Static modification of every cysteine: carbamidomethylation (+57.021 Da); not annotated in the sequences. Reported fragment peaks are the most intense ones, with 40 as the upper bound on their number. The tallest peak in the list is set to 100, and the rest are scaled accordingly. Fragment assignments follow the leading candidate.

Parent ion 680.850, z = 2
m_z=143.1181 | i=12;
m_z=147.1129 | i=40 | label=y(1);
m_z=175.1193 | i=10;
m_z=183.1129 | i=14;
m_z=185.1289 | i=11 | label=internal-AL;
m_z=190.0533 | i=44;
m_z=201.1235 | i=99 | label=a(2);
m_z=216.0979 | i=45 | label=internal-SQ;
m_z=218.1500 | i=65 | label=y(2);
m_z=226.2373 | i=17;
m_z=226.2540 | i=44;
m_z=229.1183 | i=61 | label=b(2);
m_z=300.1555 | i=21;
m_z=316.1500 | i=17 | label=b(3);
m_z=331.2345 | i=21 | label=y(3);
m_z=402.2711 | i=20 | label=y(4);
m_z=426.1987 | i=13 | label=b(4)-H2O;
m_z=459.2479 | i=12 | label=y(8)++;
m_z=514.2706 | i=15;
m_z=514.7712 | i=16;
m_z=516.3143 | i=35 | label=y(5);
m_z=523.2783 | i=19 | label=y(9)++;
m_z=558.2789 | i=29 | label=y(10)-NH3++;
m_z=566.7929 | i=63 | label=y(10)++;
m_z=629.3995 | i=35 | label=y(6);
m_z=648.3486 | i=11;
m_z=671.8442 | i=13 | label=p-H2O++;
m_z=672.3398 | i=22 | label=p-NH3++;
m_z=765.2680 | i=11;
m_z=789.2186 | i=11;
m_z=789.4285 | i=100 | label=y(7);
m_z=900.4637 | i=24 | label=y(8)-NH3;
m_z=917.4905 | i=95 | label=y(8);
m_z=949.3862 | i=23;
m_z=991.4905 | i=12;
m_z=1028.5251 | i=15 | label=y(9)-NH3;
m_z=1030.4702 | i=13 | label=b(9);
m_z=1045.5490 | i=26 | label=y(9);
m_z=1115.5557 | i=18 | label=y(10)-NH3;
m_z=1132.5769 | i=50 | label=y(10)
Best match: N[+0.9840]LSQQCLNALAK (98%)
Monoisotopic mass: 1359.6817 Da; Explained intensity: 79%; Cleavages seen: 10 of 11; Precursor neutral mass: 1359.685 Da

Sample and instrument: The sample under study is from Arabidopsis thaliana. Experimental condition: strain: Col-0; genotype: wild type; material: shoot; treatment: abscisic acid (ABA); dose: 50 µM; time: 90 min; extract: phosphopeptide enrichment (HAMMOC). The protease used was trypsin. Fragmentation: HCD; instrument: Q Exactive.